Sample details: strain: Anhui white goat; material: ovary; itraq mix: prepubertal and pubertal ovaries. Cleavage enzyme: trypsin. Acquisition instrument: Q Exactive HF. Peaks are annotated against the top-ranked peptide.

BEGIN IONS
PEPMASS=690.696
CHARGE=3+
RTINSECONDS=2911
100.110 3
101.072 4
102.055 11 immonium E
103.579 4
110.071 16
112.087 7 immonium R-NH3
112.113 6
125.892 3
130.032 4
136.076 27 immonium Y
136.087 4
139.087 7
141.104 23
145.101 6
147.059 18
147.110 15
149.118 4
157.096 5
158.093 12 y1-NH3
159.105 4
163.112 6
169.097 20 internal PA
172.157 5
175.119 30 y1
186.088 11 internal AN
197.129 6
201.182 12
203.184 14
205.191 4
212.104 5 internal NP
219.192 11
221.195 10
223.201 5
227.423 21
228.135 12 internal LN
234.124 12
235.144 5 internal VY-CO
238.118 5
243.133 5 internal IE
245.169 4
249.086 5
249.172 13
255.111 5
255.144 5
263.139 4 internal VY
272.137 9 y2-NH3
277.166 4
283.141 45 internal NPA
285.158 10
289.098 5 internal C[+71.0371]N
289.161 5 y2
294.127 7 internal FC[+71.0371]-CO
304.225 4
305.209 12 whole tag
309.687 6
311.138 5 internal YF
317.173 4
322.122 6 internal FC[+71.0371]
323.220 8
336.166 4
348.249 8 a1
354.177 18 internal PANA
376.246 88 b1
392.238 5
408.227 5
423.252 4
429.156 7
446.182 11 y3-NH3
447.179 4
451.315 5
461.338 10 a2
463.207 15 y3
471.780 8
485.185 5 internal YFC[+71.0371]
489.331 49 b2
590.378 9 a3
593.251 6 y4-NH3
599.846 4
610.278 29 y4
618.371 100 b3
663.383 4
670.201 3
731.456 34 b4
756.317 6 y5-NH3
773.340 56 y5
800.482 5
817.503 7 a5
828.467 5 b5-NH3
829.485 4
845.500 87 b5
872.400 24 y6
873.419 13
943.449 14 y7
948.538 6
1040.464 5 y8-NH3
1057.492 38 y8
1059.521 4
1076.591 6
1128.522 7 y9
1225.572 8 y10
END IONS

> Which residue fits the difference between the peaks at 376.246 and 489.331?
The spacing comes out at 113.085. That corresponds to leucine or isoleucine (L/I), residue mass 113.084.

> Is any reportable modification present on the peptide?
Yes, the peptide has an iTRAQ 8-plex tag on the N-terminus and propionamide on C13.

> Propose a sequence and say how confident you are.
[+304.2054]-AIELNPANAVYFC[+71.0371]NR
Match confidence: probable, 90%
Close rivals: -

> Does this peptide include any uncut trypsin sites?
No, none.

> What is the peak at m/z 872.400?
The peak at m/z 872.400 belongs to y6, i.e. the last 6 residues (VYFCNR), charge 1+.